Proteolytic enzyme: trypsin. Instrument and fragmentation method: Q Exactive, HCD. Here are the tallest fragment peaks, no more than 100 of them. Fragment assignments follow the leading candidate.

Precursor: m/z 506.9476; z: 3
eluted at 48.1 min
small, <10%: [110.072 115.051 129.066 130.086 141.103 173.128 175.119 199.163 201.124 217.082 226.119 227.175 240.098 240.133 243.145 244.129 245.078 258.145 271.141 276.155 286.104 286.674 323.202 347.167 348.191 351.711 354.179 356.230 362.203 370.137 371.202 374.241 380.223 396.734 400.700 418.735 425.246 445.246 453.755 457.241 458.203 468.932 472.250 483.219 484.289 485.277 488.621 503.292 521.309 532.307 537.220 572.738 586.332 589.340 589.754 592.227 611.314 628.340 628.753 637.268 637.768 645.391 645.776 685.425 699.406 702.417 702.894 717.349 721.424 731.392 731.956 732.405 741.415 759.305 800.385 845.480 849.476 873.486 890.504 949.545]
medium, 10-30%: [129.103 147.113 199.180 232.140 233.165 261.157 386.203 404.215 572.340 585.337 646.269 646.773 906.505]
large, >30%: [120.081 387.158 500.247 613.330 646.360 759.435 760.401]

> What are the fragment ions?
147.113 is y1, 276.155 is y2, 404.215 is y3, 646.360 is y4, 759.435 is y5, 380.223 is y5(2+), 906.505 is y6, 453.755 is y6(2+), 387.158 is b3, 500.247 is b4, 613.330 is b5, 760.401 is b6, 873.486 is b7, 129.103 is y1-H2O, 130.086 is y1-NH3, 258.145 is y2-H2O, 386.203 is y3-H2O, 628.340 is y4-H2O, 445.246 is y6-NH3(2+), 370.137 is b3-NH3, 483.219 is b4-NH3, 472.250 is a4, 585.337 is a5, 732.405 is a6, 199.180 is int LL-CO, 227.175 is int LL, 356.230 is int LK(gg), 371.202 is int K(gg)Q, 484.289 is int LK(gg)Q, 120.081 is immonium F

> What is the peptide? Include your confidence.
RDDLLFLK(gg)QEK
Confidence: high
Close rivals: none close

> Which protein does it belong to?
E3 ubiquitin-protein ligase RNF213 (Rnf213, E9Q555), residues 1121 to 1131.

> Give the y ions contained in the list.
y1, y2, y3, y4, y5 and y6.